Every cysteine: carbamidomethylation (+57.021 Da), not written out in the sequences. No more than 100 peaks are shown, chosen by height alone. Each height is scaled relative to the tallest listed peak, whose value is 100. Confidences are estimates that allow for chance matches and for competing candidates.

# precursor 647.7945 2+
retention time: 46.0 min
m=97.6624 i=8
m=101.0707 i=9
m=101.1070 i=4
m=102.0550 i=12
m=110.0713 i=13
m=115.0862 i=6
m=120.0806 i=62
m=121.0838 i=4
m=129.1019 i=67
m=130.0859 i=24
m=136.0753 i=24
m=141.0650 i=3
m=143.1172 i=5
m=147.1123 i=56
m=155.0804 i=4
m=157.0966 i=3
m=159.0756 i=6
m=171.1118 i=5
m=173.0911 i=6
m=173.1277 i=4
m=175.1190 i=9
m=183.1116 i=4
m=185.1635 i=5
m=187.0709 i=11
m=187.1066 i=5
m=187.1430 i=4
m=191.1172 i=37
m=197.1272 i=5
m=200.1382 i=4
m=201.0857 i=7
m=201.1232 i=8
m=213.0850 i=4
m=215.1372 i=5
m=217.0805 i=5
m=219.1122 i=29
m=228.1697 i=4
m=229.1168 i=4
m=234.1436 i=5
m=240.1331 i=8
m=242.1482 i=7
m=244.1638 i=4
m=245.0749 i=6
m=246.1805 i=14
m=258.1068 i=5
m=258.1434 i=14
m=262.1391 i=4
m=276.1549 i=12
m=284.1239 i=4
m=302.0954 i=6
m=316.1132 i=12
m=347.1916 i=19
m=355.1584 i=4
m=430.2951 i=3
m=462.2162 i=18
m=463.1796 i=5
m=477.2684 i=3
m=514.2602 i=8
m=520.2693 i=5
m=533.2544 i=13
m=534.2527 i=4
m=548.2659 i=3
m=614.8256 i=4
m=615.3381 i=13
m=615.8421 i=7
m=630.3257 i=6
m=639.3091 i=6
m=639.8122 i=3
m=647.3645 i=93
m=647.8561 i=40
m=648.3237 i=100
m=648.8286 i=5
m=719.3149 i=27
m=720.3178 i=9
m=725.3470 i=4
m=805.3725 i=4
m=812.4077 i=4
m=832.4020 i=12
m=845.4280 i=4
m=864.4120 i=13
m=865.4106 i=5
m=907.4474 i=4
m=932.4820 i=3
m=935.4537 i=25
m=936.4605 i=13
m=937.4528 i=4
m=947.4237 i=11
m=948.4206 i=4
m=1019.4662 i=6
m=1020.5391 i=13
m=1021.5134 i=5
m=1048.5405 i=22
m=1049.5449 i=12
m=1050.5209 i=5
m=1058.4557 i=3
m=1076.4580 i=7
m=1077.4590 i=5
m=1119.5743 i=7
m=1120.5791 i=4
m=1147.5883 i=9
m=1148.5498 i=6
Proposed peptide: FAEDLGEADAEK, 99%
Chemical formula: C55H83N13O23
Calculated mass: 1293.5725 Da
Bond coverage: 9 of 11
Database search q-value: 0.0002
Observed mass: 1293.574 Da
Order not fixed by the main ion series: F1-A2, G6-E7
Peak identities:
- immonium K, 101.1070
- immonium E, 102.0550
- immonium F, 120.0806
- immonium F M+1, 121.0838
- y1-H2O, 129.1019
- y1-NH3, 130.0859
- y1, 147.1123
- a2, 191.1172
- b2, 219.1122
- int. GEA, 258.1068
- y2-H2O, 258.1434
- y2, 276.1549
- int. AED, 316.1132
- y3, 347.1916
- y4, 462.2162
- b4, 463.1796
- y5, 533.2544
- y5 M+1, 534.2527
- y7, 719.3149
- y7 M+1, 720.3178
- y8, 832.4020
- y9, 947.4237
- y9 M+1, 948.4206
- y10-H2O, 1058.4557
- y10, 1076.4580
- y10 M+1, 1077.4590

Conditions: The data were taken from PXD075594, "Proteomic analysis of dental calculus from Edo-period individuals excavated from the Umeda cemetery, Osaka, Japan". Recorded for this sample: organism: Homo sapiens; material: dental calculus (archaeological). The digest was prepared with trypsin. The spectra come from Q Exactive Plus, and fragmentation was by HCD.